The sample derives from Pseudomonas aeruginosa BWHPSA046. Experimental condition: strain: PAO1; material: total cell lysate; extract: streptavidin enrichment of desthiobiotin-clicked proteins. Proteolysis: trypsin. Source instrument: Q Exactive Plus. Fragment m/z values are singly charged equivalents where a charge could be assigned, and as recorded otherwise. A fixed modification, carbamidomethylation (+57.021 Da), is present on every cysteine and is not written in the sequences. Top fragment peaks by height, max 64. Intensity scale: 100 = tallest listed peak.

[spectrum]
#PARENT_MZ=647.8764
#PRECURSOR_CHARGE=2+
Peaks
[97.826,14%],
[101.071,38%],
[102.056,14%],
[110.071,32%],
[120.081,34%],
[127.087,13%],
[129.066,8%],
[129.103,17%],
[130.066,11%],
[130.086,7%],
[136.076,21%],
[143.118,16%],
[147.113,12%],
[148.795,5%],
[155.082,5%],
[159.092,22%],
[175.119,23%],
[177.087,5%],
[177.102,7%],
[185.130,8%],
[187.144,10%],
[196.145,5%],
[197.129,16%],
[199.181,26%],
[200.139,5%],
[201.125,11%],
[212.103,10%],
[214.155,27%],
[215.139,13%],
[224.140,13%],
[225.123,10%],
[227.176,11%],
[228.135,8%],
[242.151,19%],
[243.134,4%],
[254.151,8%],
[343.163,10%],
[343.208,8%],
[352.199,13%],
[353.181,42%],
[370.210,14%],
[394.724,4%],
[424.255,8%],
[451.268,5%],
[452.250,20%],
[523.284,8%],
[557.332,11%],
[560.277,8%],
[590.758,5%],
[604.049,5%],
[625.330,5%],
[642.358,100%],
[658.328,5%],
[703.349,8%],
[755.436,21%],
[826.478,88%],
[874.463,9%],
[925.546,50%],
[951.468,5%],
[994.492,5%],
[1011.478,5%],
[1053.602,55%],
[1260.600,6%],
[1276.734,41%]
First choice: QLQVALPQLER - very strong
Molecular formula: C57H99N17O17
Mass error: -1.7 ppm
Explained intensity: 56%
Backbone bonds with an ion: 6 of 10
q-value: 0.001
Stretches of unproven order: Q1-L2, P7-E10
Annotation:
101.07 a1
102.06 E immonium
175.12 y1
185.13 AL internal
200.14 QV-CO internal
214.16 a2
215.14 LE-CO internal
224.14 b2-H2O
225.12 b2-NH3
228.14 QV internal
242.15 b2
243.13 LE internal
352.20 b3-H2O
353.18 b3-NH3
370.21 b3
451.27 b4-H2O
452.25 b4-NH3
523.28 b5-NH3
625.33 y5-NH3
642.36 y5
755.44 y6
826.48 y7
925.55 y8
1053.60 y9